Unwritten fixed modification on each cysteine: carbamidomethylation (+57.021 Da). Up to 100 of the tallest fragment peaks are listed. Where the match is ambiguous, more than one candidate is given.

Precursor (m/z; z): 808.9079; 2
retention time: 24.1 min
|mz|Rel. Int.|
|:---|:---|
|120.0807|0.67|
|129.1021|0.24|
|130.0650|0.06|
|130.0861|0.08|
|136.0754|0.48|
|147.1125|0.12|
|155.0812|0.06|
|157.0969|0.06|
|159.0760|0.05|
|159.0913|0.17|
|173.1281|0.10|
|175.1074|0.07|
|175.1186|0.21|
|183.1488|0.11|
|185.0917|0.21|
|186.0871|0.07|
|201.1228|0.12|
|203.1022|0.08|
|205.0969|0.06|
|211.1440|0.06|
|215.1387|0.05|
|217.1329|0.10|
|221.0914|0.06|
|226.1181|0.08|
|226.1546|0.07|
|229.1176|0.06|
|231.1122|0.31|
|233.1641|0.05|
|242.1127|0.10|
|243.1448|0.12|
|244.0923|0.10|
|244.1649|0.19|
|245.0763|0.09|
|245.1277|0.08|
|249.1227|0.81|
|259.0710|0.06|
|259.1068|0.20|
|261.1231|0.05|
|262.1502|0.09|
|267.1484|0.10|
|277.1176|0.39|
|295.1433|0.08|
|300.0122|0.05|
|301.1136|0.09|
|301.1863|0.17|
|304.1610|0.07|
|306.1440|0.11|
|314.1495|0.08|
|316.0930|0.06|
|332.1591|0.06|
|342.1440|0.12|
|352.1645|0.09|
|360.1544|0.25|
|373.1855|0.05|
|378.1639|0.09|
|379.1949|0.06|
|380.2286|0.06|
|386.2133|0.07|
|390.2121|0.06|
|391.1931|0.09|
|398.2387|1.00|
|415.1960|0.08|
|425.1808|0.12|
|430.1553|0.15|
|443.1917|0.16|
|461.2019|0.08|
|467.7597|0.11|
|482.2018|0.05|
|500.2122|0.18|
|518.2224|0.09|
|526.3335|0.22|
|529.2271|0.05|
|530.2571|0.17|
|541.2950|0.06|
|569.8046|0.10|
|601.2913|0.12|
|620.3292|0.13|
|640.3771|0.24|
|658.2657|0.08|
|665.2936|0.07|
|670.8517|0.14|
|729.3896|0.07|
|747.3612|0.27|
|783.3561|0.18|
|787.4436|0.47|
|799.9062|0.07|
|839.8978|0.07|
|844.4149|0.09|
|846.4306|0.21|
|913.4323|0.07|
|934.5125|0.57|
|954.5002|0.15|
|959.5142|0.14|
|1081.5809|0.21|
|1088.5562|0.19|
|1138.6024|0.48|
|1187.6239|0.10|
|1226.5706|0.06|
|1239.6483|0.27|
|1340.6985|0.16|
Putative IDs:
#1 EFTTGFFFNKPGPK (confident, 99%)
Modified residues: none
Molecular formula: C79H109N17O20
Monoisotopic mass: 1615.8035 Da
Intensity explained: 60%
Source protein: Peptidase U32 (Cthe_1010, A3DE63)
Protein positions: 298-311
Protein's organism: Acetivibrio thermocellus
Observed mass: 1615.801 Da
Assignments: [(120.0807, "F immonium"), (129.1021, "y1-H2O"), (130.0861, "y1-NH3"), (147.1125, "y1"), (155.0812, "int(PG)"), (159.0760, "int(TG)"), (175.1074, "int(TT-CO)"), (185.0917, "int(TT-H2O)"), (203.1022, "int(TT)"), (205.0969, "int(GF)"), (226.1546, "y2-H2O"), (243.1448, "int(NK)"), (244.1649, "y2"), (249.1227, "a2"), (259.1068, "b2-H2O"), (267.1484, "int(FF-CO)"), (277.1176, "b2"), (295.1433, "int(FF)"), (301.1863, "y3"), (306.1440, "int(TGF)"), (352.1645, "int(GFF)"), (360.1544, "b3-H2O"), (378.1639, "b3"), (380.2286, "y4-H2O"), (390.2121, "int(FNK)"), (398.2387, "y4"), (461.2019, "b4-H2O"), (467.7597, "y8^2+"), (518.2224, "b5-H2O"), (526.3335, "y5"), (541.2950, "y9^2+"), (569.8046, "y10^2+"), (601.2913, "b10-H2O^2+"), (620.3292, "y11^2+"), (640.3771, "y6"), (665.2936, "b6-H2O"), (670.8517, "y12^2+"), (787.4436, "y7"), (799.9062, "p-H2O^2+"), (934.5125, "y8"), (1081.5809, "y9"), (1138.6024, "y10"), (1239.6483, "y11"), (1340.6985, "y12")]

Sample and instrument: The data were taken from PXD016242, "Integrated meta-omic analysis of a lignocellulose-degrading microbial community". Conditions of this sample: organism: SEM1b microbial consortium (Ruminiclostridium thermocellum, Coprothermobacter proteolyticus, Methanothermobacter thermautotrophicus and others); material: cells from culture; medium: spruce cellulose medium; time: 18 h. The protease used was trypsin. MS2 spectra: HCD, acquired on Q Exactive.